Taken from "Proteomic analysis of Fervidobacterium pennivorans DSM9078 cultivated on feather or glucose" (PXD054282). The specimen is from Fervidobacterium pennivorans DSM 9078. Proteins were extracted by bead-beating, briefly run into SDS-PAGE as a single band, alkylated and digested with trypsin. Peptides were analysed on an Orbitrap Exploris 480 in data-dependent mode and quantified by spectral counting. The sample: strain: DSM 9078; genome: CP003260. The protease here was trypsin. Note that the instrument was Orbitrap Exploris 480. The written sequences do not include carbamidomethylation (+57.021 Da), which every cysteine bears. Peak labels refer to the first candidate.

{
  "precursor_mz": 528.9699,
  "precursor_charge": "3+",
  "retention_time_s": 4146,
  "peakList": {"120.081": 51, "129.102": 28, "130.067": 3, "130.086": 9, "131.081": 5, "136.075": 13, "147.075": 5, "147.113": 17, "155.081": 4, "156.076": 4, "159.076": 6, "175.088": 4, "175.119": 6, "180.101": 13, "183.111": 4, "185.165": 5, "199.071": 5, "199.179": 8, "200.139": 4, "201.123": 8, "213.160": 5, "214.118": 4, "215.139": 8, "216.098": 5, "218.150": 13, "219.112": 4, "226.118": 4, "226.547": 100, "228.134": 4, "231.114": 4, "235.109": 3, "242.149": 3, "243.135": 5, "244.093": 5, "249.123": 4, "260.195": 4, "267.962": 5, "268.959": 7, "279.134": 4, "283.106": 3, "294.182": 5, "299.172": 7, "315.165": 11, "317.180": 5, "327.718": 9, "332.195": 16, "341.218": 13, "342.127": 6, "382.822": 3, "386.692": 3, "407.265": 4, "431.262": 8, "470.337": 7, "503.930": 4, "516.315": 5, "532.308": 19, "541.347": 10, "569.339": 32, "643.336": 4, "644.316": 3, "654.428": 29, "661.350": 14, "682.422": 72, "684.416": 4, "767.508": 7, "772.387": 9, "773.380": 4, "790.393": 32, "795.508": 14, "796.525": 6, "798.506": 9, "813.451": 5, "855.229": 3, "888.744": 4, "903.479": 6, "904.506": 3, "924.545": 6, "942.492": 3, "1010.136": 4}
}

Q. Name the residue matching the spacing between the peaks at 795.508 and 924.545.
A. The distance between the peaks is 129.037, which fits the residue mass of glutamate (E), 129.043.

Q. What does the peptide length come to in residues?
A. It contains 14 residues.

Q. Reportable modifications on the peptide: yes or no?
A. No, none.

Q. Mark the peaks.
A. y1+ +K (147.11), y2+ +A (218.15), y3+ +N (332.20), y4+ +V (431.26), y5+ +T (532.31), y6+ +E (661.35), y7+ +E (790.39), y8+ +I (903.48), b5+ (569.34), b6+ +L (682.42), b7+ +I (795.51), b8+ +E (924.55), y1-H2O+ (129.10), y1-NH3+ (130.09), y2-H2O+ (200.14), y2-NH3+ (201.12), y3-NH3+ (315.17), y6-H2O+ (643.34), y7-H2O+ (772.39), y7-H2O++ (386.69), a5+ (541.35), a6+ (654.43), a7+ (767.51)

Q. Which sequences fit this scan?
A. ERLGLLIEETVNAK (confident)

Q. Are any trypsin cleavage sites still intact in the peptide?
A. 1 missed: after R2.

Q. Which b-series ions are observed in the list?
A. b5, b6, b7 and b8.